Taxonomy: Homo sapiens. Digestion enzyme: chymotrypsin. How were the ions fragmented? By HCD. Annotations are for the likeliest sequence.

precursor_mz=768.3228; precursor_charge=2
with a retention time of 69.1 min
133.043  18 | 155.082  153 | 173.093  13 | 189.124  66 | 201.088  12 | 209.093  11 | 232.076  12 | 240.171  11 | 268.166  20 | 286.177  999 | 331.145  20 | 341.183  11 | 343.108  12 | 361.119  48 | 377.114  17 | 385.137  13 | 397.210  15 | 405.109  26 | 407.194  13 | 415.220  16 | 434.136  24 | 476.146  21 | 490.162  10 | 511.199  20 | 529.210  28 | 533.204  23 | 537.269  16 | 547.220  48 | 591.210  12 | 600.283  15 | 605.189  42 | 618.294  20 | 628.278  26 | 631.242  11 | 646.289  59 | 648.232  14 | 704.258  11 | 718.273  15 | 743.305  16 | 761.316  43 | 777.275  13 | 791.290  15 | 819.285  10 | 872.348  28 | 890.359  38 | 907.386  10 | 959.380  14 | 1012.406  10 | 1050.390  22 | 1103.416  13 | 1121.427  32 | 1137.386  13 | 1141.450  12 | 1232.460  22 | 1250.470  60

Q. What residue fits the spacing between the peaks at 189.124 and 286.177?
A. The spacing of 97.053 matches proline (P), whose residue mass is 97.053.

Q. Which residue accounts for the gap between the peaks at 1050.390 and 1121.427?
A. The two peaks differ by 71.037; this matches alanine (A), residue mass 71.037.

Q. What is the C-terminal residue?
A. It is leucine or isoleucine (L/I).

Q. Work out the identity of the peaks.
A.
189.124	y2+
286.177	y3+
415.220	y4+
331.145	b3+
547.220	b5+
646.289	b6+
761.316	b7+
890.359	b8+
1050.390	b9+
1121.427	b10+
1250.470	b11+
268.166	y3-H2O+
397.210	y4-H2O+
529.210	b5-H2O+
628.278	b6-H2O+
743.305	b7-H2O+
872.348	b8-H2O+
1103.416	b10-H2O+
1232.460	b11-H2O+
618.294	a6+
155.082	int. PG
173.093	int. AE-CO
201.088	int. AE
232.076	int. C(+57.02)A
343.108	int. EC(+57.02)A-H2O
361.119	int. EC(+57.02)A
377.114	int. C(+57.02)TD
405.109	int. DEC(+57.02)
434.136	int. GC(+57.02)TD
476.146	int. DEC(+57.02)A
490.162	int. EC(+57.02)AE
133.043	imm C(cam)

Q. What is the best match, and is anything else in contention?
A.
* LGC(+57.02)TDVDEC(+57.02)AEPGL, 99%

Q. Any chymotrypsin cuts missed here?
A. 1, after L1.

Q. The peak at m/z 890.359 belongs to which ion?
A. The peak at m/z 890.359 is assigned to b8+, which represents the first 8 residues (LGCTDVDE), charge 1+.

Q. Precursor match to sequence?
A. m/z calculated: 768.3213. Resulting error: +2.0 ppm.

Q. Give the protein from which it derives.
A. Uromodulin (UMOD, P07911), residues 104 to 117.